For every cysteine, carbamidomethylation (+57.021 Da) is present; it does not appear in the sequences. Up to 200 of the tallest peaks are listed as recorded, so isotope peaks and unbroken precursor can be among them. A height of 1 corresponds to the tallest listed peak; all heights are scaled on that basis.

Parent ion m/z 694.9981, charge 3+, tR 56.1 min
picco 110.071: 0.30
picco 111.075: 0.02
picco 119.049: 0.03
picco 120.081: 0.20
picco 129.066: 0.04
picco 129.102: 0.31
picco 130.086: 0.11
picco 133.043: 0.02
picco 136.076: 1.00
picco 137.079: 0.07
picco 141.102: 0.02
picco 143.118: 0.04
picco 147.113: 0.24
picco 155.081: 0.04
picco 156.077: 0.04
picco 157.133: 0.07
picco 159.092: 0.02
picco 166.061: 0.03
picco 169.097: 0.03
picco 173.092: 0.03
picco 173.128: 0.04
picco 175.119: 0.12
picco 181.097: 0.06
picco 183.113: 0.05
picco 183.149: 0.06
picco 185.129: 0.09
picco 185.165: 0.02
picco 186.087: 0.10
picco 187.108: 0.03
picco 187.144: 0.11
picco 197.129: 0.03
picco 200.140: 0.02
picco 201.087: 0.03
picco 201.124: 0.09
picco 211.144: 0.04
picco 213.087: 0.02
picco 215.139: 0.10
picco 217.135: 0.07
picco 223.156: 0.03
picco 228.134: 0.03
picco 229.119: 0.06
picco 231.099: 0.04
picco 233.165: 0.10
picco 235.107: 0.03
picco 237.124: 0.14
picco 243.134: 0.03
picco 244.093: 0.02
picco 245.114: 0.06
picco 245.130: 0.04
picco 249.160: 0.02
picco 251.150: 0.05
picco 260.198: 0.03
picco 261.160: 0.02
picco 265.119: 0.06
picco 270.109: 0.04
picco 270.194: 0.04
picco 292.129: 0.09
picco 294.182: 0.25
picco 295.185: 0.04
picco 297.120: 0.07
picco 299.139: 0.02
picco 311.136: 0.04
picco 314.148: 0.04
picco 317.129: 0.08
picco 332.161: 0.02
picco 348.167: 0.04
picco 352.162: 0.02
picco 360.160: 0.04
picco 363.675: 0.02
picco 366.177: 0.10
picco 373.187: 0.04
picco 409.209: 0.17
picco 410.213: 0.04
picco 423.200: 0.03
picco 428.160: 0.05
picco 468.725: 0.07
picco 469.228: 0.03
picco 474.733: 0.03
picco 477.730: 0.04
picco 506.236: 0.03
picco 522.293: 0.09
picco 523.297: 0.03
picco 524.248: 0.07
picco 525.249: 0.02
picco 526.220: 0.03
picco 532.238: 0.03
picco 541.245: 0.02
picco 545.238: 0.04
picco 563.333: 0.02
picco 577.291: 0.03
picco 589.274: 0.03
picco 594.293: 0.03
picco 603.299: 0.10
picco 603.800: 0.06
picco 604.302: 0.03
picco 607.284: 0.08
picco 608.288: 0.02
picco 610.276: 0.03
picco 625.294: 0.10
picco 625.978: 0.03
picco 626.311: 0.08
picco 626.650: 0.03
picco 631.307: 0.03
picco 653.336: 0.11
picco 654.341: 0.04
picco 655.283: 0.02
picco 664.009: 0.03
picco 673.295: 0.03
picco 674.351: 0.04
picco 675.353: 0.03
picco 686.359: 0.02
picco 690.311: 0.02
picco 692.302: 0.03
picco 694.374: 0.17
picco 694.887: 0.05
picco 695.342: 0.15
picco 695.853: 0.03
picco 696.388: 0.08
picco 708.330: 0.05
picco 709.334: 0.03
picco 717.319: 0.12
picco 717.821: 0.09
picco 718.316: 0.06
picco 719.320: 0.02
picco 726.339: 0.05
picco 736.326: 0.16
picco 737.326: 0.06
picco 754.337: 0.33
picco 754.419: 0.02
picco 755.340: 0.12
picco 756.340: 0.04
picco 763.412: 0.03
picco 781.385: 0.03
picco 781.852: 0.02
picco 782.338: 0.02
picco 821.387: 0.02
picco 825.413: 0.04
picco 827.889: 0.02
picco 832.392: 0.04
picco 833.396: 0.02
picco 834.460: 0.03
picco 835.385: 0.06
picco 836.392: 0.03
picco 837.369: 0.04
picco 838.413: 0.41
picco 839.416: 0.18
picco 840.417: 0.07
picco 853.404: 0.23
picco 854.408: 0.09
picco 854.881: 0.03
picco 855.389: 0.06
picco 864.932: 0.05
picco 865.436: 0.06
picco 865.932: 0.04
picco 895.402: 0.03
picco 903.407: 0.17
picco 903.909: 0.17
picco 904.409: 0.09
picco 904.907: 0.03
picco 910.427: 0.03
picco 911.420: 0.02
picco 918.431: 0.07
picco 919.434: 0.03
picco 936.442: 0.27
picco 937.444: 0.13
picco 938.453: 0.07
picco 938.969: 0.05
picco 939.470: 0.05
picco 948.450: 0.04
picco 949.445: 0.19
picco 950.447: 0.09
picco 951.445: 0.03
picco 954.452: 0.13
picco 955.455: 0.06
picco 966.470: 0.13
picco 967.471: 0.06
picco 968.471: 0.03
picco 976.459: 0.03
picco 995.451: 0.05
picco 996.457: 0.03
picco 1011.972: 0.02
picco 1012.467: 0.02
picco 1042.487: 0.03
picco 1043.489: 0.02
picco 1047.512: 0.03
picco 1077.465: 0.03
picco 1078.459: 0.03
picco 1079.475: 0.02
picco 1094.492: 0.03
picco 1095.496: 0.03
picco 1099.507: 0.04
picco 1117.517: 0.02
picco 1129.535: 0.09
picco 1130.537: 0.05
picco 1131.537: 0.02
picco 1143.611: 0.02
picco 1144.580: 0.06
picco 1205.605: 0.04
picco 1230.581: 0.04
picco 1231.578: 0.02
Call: EVHGTTEVTYQGQMIDFK, probability 99%
Chemical formula: C91H139N23O31S
Calculated monoisotopic mass: 2081.9728 Da
Precursor mass error: -0.2 ppm
Measured neutral mass: 2081.972 Da
Order not fixed by the main ion series: E1-V2
Fragment ions: immonium Y at 136.08, y7 at 838.41, b7 at 754.34, y1-H2O at 129.10, immonium H at 110.07, b9-H2O at 936.44, y2 at 294.18, y1 at 147.11, b8 at 853.40, immonium F at 120.08, y8-NH3 at 949.45, y7 13C at 839.42, y3 at 409.21, b7-H2O at 736.33, internal-TY-CO at 237.12, b9-H2O 13C at 937.44, y8 at 966.47, b9 at 954.45, b7 13C at 755.34, y5 at 653.34, y1-NH3 at 130.09, b3 at 366.18, internal-QG at 186.09, b6 at 625.29, y4 at 522.29, internal-YQ at 292.13, b8 13C at 854.41, y8-NH3 13C at 950.45, a2 at 201.12, y9 at 1129.54, b6-H2O at 607.28, internal-GQM at 317.13, b9-H2O²⁺ at 468.73, immonium Y 13C at 137.08, internal-MI-CO at 217.14, b9-H2O 13C2 at 938.45, b5 at 524.25, y7 13C2 at 840.42, b9 13C at 955.46, internal-TY at 265.12, y8 13C at 967.47, b7-H2O 13C at 737.33, b2 at 229.12, y9 13C at 1130.54, a7 at 726.34, y5 13C at 654.34, b9²⁺ at 477.73, b7 13C2 at 756.34, internal-MI at 245.13, b3-H2O at 348.17, y10 at 1230.58, a8 at 825.41, b10-H2O at 1099.51, y3 13C at 410.21, y2 13C at 295.19, internal-QGQ at 314.15, internal-TE at 231.10, internal-MID at 360.16, b4 at 423.20, b5-H2O at 506.24, y6 at 781.39, y8 13C2 at 968.47, y8-NH3 13C2 at 951.45, y4 13C at 523.30, y8-H2O²⁺ at 474.73, b9-H2O²⁺ 13C at 469.23, b16²⁺ at 895.40, y9 13C2 at 1131.54, y10 13C at 1231.58, internal-TE-H2O at 213.09, b6-H2O 13C at 608.29, immonium H 13C at 111.08, y7-NH3 at 821.39, b10 at 1117.52, b5 13C at 525.25

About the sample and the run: The protein sample was treated with trypsin for digestion. Precursors were fragmented using HCD; instrument: Orbitrap Exploris 480.